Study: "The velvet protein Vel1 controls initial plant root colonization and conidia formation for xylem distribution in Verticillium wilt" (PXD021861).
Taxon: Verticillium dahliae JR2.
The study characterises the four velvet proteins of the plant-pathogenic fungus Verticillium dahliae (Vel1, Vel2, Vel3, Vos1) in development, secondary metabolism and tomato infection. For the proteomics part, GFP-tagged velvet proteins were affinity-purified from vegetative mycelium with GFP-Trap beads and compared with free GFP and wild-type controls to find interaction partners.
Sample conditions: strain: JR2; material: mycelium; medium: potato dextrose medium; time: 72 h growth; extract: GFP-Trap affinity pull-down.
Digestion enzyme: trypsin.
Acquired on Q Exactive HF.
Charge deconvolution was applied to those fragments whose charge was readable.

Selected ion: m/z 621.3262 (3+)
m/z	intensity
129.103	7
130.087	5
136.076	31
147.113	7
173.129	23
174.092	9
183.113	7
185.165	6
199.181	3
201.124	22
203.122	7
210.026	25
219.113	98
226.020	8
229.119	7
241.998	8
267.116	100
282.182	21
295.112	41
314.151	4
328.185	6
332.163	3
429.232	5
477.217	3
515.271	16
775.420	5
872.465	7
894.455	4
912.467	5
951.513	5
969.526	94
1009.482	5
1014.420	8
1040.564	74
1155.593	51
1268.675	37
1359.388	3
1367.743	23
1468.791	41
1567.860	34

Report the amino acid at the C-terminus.
K, that is, lysine.

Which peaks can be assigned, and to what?
y1-H2O	129.103
y1-NH3	130.087
Imm-Y	136.076
y1	147.113
internal-VT-CO	173.129
internal-VT-H2O	183.113
internal-VT	201.124
internal-ID	229.119
a2	267.116
b2	295.112
internal-MVT-H2O	314.151
internal-VID	328.185
internal-MVT	332.163
internal-TVID	429.232
b4-H2O	477.217
y8-H2O	951.513
y8	969.526
y9	1040.564
y10	1155.593
y11	1268.675
y12	1367.743
y13	1468.791
y14	1567.860

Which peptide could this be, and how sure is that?
YMVTVIDAPGHRDFIK (99%)